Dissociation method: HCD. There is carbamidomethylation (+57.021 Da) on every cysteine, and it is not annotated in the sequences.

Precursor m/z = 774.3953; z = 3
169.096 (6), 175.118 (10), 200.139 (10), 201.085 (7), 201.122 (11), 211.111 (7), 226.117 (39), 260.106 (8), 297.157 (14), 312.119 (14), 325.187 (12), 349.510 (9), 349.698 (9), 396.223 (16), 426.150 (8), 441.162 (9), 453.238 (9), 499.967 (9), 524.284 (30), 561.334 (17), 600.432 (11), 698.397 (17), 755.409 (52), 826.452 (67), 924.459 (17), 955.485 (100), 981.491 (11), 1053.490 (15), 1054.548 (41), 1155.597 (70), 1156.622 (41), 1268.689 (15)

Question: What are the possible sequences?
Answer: APQVQAEEAELTVEAGHTATLR
Reliability: 0.99

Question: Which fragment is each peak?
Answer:
169.096,b2
175.118,y1
201.085,internal AE
201.122,internal TV
226.117,internal PQ
297.157,b3
325.187,internal PQV
349.698,y6²⁺
396.223,b4
524.284,b5
561.334,y5
698.397,y6
755.409,y7
826.452,y8
924.459,b9
955.485,y9
1053.490,b10
1054.548,y10
1155.597,y11
1268.689,y12

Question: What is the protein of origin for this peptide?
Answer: Basement membrane-specific heparan sulfate proteoglycan core protein (HSPG2, P98160), residues 3211 to 3232.